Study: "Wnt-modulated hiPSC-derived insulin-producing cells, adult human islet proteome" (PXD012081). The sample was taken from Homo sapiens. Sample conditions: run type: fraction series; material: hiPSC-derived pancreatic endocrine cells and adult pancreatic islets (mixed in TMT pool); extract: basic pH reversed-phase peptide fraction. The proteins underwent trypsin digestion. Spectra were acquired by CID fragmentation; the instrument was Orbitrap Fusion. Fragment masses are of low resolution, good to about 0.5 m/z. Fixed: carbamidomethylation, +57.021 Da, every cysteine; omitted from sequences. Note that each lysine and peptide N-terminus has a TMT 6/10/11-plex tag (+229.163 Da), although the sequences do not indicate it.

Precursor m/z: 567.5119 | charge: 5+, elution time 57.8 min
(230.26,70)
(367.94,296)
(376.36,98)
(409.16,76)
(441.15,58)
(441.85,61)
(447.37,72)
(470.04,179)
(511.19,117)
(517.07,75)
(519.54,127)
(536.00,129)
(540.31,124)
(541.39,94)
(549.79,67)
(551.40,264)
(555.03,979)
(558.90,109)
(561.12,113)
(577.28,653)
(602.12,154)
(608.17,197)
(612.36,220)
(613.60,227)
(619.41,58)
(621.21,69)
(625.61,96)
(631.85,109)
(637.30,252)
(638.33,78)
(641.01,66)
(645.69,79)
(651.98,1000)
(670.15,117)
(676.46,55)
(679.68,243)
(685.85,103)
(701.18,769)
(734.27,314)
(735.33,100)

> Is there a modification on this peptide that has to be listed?
Yes, report oxidation on M12.

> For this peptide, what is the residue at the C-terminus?
R = arginine.

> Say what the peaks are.
y4: 540.31
y5: 637.30
y6: 734.27
y7 2+: 441.15
b4 2+: 470.04
b5 2+: 519.54
b6 2+: 577.28
b7 2+: 612.36
b8 2+: 676.46
b10 3+: 613.60
b11 3+: 651.98
y5-H2O: 619.41
b2 2+ or y6 2+: 367.94
b12 3+ or y16 3+: 701.18
y5 iso1: 638.33
y6 iso1: 735.33

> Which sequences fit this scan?
KFGFVDAQKEDM[+15.9949]PPEHVR [0.99]